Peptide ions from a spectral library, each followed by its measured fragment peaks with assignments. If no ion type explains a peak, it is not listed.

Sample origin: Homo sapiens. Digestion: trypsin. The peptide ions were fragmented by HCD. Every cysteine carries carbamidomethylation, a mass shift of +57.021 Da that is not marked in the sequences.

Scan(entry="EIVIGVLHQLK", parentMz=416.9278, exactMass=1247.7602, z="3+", peaks=[(102.06, 412, "a1"), (110.07, 429, "Imm-H"), (129.10, 999, "y1-H2O"), (130.09, 518, "y1-NH3"), (147.11, 463, "y1"), (215.14, 856, "a2"), (270.18, 146, "int(VIG)"), (319.70, 132, "y5(2+)"), (388.25, 161, "y3"), (397.75, 700, "y7(2+)"), (525.31, 229, "y4"), (638.40, 424, "y5"), (794.49, 738, "y7")])
How sure: almost certain, 99%